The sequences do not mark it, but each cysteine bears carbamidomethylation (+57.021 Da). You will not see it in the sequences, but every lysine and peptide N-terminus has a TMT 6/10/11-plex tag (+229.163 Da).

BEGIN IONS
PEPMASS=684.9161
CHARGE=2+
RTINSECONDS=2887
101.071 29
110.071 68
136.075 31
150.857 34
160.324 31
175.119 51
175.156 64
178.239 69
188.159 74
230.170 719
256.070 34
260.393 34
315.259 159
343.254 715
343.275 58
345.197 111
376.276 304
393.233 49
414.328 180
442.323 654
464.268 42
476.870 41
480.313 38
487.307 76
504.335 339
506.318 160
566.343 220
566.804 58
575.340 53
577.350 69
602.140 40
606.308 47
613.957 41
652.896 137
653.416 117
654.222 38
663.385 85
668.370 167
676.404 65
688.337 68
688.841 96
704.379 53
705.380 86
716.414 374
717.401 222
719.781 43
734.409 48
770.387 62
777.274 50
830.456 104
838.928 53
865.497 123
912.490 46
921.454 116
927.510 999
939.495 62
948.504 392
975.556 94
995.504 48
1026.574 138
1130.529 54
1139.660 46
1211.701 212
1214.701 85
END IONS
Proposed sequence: LVPNPDQK
Est. probability: 99%
PTMs: only the fixed ones; Molecular formula: C56[13C]8H107N13[15N]2O17; Precursor error: -0.1 ppm; Matched intensity: 57%; Backbone bonds with an ion: 6 of 7; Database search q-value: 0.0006; Protein: Thrombospondin 1 (THBS1, A0ABI7YQD1); Location: 912-919; Taxon: Felis catus; Precursor neutral mass: 1367.818 Da; Order not shown by the fragments: P5-D6
Assigned peaks:
101.071: immonium Q
230.170: tag ion
315.259: a1
343.254: b1
376.276: y1
414.328: a2
442.323: b2
487.307: y2-NH3
504.335: y2
653.416: b4
676.404: p-NH3(2+)
716.414: y4
830.456: y5
865.497: b6
927.510: y6
1026.574: y7

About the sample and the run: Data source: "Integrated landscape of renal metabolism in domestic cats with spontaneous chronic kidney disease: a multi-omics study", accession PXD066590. The sample was taken from Felis catus. The study profiles metabolic reprogramming in the kidneys of domestic cats with spontaneous chronic kidney disease, comparing healthy controls, early-stage (IRIS 1/2) and late-stage (IRIS 3/4) CKD. Renal cortex and medulla proteomes were measured with TMT 6-plex multiplexing, with pooled reference channels in every set, alongside serum metabolomics and tissue RNA-seq. Recorded for this sample: material: kidney medulla. Digestion was done with trypsin. Spectrometer: Orbitrap Fusion Lumos.